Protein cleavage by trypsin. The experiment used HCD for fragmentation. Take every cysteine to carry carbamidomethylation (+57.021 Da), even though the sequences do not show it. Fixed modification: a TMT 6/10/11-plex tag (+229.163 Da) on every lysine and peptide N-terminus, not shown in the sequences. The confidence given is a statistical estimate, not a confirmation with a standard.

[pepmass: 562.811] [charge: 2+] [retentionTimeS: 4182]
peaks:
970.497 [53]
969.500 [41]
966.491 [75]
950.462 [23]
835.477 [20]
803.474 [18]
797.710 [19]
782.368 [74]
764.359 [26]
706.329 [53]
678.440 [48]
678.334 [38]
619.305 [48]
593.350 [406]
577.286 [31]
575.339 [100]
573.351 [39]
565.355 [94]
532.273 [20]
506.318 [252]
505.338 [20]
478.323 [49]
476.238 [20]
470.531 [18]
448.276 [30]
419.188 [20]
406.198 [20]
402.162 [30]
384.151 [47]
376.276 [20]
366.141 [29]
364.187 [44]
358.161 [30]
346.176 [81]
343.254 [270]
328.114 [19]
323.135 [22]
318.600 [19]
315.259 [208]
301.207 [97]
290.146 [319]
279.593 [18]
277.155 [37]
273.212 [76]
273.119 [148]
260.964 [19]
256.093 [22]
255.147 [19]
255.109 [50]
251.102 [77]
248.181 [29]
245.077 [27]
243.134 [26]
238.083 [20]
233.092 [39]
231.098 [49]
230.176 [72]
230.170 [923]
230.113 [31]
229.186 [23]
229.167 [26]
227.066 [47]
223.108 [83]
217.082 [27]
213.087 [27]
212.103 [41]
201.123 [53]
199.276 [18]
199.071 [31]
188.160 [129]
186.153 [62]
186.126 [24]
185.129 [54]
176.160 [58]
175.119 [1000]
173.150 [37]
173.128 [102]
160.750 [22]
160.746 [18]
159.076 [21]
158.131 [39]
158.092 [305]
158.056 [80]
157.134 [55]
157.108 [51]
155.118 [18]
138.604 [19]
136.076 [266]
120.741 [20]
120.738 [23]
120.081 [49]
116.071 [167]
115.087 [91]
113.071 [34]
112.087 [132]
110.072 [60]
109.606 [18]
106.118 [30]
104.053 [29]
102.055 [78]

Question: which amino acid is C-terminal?
R, arginine.

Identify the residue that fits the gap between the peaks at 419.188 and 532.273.
Gap of 113.085 observed, consistent with residue mass 113.084 for leucine or isoleucine (L/I).

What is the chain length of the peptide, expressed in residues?
7 amino acid residues.

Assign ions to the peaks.
102.06 is E immonium | 112.09 is R-17 immonium | 136.08 is Y immonium | 157.11 is y(1)-18 | 158.09 is y(1)-17 | 173.13 is internal-SI-28 | 175.12 is y(1) | 201.12 is internal-SI | 217.08 is internal-ED-28 | 223.11 is internal-YS-28 | 227.07 is internal-ED-18 | 230.17 is intact tag | 233.09 is internal-YS-18 | 243.13 is internal-IE | 245.08 is internal-ED | 251.10 is internal-YS | 273.12 is y(2)-17 | 290.15 is y(2) | 315.26 is a(1) | 343.25 is b(1) | 346.18 is internal-YSI-18 | 358.16 is internal-IED | 364.19 is internal-YSI | 402.16 is y(3)-17 | 419.19 is y(3) | 478.32 is a(2) | 506.32 is b(2) | 532.27 is y(4) | 565.36 is a(3) | 575.34 is b(3)-18 | 593.35 is b(3) | 619.31 is y(5) | 764.36 is y(6)-18 | 782.37 is y(6) | 835.48 is b(5)

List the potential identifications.
1. LYSIEDR, probability 99%

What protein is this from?
RE59232p (CG7477, Q9VEG8), residues 42 to 48.